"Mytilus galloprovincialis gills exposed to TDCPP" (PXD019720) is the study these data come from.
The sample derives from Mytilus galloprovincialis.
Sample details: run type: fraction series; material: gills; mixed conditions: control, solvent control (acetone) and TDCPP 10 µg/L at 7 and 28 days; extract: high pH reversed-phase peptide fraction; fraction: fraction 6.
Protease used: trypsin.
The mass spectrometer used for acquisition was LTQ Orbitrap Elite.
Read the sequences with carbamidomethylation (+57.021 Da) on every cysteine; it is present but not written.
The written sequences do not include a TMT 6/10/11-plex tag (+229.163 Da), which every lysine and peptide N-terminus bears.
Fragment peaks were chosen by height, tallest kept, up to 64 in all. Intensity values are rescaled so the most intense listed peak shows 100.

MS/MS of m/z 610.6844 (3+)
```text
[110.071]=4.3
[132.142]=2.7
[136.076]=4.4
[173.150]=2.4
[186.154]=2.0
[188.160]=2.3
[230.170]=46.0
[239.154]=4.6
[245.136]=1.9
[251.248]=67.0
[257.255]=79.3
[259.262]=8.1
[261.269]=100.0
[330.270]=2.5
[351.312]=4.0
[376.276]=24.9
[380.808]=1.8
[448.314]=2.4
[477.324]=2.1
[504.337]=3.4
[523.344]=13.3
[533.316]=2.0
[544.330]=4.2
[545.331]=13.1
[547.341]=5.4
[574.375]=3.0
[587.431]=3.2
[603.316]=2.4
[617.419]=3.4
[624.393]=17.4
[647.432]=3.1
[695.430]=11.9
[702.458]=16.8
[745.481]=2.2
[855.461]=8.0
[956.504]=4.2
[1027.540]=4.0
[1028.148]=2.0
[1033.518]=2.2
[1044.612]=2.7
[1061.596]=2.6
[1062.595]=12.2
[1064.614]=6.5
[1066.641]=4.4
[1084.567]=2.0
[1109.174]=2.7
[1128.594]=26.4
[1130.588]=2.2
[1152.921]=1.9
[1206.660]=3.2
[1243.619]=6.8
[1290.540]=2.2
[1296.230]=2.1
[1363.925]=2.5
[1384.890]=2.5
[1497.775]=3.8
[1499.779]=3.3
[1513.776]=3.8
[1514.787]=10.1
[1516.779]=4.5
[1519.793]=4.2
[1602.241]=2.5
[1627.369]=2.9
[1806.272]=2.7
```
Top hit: KN(+0.98)TATCATFK
ID confidence: 0.99
Modified residues: deamidation on N2
Elemental formula: C72[13C]12H139N16[15N]3O23S
Theoretical neutral mass: 1829.0326 Da
Share of listed intensity explained: 31%
Backbone bonds with an ion: 9 of 9
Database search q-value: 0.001
Protein match: Uncharacterized protein (MGAL_10B061575, A0A8B6EA84)
Stretches of unproven order: none
What each peak is:
whole tag 230.170
y8 1128.594
y1 376.276
y3 624.393
b2 702.458
y2 523.344
y4 695.430
y5 855.461
y9 1243.619
y6 956.504
y7 1027.540
b1 587.431
b7 1206.660